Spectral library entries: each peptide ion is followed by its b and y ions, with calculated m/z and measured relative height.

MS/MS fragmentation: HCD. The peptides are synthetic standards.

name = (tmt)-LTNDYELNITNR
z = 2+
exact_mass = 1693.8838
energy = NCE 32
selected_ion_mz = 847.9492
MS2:
175.119;410 y_1
289.162;80 y_2
343.254;940 b_1
390.210;120 y_3
444.302;210 b_2
503.294;60 y_4
558.345;140 b_3
617.337;100 y_5
673.372;1000 b_4
730.421;370 y_6
836.435;220 b_5
859.463;110 y_7
965.478;670 b_6
1022.527;960 y_8
1078.562;290 b_7
1137.553;170 y_9
1192.605;440 b_8
1251.596;200 y_10
1305.689;170 b_9
1352.644;710 y_11
1406.736;60 b_10
1520.779;180 b_11
//

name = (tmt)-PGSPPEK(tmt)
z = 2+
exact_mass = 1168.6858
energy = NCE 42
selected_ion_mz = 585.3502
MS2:
350.216;40 y_4++
376.276;310 y_1
384.244;220 b_2
471.276;530 b_3
505.318;70 y_2
602.371;310 y_3
699.424;1000 y_4
786.456;90 y_5
794.425;60 b_6
843.477;80 y_6
//

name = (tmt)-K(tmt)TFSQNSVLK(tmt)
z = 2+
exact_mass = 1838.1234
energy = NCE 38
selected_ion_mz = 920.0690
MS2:
376.276;1000 y_1
489.360;450 y_2
582.843;130 b_6++
587.428;590 b_1
588.428;190 y_3
626.359;210 b_7++
626.859;130 y_9++
675.460;140 y_4
675.893;130 b_8++
688.476;160 b_2
732.435;70 b_9++
789.503;130 y_5
835.544;130 b_3
917.562;50 y_6
922.576;60 b_4
1004.594;100 y_7
1050.635;110 b_5
1151.662;100 y_8
1164.678;170 b_6
1251.710;170 b_7
1252.710;240 y_9
1350.778;260 b_8
1463.862;200 b_9
//

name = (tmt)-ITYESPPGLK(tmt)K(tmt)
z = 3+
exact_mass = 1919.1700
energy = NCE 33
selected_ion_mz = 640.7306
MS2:
343.254;500 b_1
376.276;125 y_1
444.302;250 b_2
500.850;125 y_5++
549.376;1000 y_6++
592.892;625 y_7++
657.413;250 y_8++
736.408;375 b_4
738.945;250 y_9++
789.469;750 y_10++
823.440;375 b_5
1000.692;250 y_5
//

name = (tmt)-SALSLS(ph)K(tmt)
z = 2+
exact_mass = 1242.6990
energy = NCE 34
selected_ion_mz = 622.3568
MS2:
317.202;350 b_1
376.276;1000 y_1
388.239;440 b_2
501.323;430 b_3
588.355;310 b_4
701.440;90 b_5
//

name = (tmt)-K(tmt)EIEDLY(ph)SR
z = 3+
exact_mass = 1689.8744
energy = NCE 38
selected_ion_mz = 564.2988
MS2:
175.119;160 y_1
262.151;40 y_2
294.218;70 b_1++
358.739;340 b_2++
415.281;120 b_3++
479.802;130 b_4++
505.181;40 y_3
537.316;1000 b_5++
587.428;10 b_1
593.858;270 b_6++
618.265;290 y_4
715.373;120 b_7++
733.292;80 y_5
758.889;120 b_8++
862.334;40 y_6
975.418;40 y_7
1104.461;20 y_8
//

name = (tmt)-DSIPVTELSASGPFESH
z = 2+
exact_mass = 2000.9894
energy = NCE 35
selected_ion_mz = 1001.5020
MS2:
156.077;710 y_1
243.109;510 y_2
345.197;600 b_1
372.151;150 y_3
432.229;670 b_2
519.220;30 y_4
545.313;1000 b_3
616.273;240 y_5
642.366;110 b_4
673.294;200 y_6
741.434;260 b_5
760.326;200 y_7
831.363;80 y_8
842.482;140 b_6
918.395;90 y_9
971.525;370 b_7
1031.479;30 y_10
1084.609;180 b_8
1171.641;120 b_9
1242.678;80 b_10
1261.570;40 y_12
1329.710;100 b_11
1386.731;70 b_12
1457.691;120 y_14
//

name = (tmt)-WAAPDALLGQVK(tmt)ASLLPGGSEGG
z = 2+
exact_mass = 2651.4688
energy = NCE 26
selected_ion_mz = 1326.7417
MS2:
416.250;70 b_1
487.287;80 b_2
558.324;310 b_3
560.231;810 y_7
673.315;160 y_8
770.403;260 b_5
841.441;40 b_6
855.011;50 b_12++
890.530;60 b_13++
934.046;60 b_14++
944.468;50 y_11
954.525;60 b_7
990.588;160 b_15++
1047.130;1000 b_16++
1048.083;90 y_20++
1067.609;120 b_8
1083.602;30 y_21++
1124.167;40 b_18++
1152.678;40 b_19++
1196.194;80 b_20++
1252.689;40 b_10
1260.715;220 b_21++
1289.226;70 b_22++
1301.726;70 y_12
1351.757;60 b_11
1400.795;40 y_13
1585.875;60 y_15
1883.080;60 y_18
//